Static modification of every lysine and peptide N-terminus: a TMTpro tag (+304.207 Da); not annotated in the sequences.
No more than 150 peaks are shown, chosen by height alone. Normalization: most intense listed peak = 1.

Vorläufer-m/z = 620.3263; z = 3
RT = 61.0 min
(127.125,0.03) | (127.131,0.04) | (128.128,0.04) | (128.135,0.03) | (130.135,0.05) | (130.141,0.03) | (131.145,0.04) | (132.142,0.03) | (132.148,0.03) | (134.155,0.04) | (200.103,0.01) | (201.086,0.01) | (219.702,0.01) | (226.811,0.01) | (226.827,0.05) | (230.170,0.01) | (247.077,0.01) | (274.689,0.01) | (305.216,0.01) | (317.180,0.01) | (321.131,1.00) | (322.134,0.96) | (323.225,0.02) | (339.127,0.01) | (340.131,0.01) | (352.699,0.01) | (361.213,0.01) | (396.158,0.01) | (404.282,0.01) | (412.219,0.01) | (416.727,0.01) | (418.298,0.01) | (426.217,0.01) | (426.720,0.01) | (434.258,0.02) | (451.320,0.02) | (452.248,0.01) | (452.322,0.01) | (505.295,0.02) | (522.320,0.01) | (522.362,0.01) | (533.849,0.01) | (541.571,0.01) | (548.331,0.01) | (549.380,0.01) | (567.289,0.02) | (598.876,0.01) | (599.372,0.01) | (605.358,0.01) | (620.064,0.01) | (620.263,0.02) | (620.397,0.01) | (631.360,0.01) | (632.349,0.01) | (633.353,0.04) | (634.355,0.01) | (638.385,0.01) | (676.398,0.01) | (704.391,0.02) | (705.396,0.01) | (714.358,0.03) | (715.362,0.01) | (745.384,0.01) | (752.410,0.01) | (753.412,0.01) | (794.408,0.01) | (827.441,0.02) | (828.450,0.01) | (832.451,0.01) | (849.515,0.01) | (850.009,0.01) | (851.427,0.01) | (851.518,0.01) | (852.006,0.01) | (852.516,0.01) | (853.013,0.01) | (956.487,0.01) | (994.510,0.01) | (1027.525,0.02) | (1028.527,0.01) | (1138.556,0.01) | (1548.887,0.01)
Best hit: EAQAQAELFYQTR
How sure: 90%
PTMs: only the fixed ones
Molecular formula: C76[13C]7H128N20[15N]2O26
Calculated mass: 1857.9546 Da
Error: +1.3 ppm
Explained intensity: 20%
Cleavages seen: 9 of 12
Protein: Large Ala/Glu-rich protein (Bd1169, Q6MNR9)
Protein positions: 181-193
Neutral mass: 1857.957 Da
Order not shown by the fragments: Y10-R13
Ions assigned:
reporter ion 130.135
b3 633.353
reporter ion 134.155
reporter ion 131.145
reporter ion 128.128
reporter ion 127.131
reporter ion 128.135
reporter ion 127.125
y5 714.358
reporter ion 132.142
reporter ion 130.141
reporter ion 132.148
y6 827.441
y8 1027.525
b2 505.295
b1 434.258
y4 567.289
b4 704.391
y7 956.487
whole tag 305.216
y8 isotope 1028.527
b5 832.451
b3 isotope 634.355
y6 isotope 828.450
a3 605.358
y5 isotope 715.362
a4 676.398
y9-NH3 1138.556
b4 isotope 705.396

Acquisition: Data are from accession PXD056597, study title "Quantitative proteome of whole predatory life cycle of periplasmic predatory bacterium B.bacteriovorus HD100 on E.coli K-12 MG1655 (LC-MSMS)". Sample from Bdellovibrio bacteriovorus HD100. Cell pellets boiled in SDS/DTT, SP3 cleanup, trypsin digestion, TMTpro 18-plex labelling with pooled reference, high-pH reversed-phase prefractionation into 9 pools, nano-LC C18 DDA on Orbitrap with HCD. Conditions of this sample: strain: HD100 and K-12 MG1655; material: cell pellet; genotype: wild type; medium: Ca/HEPES buffer. Digestion of the proteins employed trypsin. The mass spectrometer used for acquisition was Orbitrap Fusion Lumos.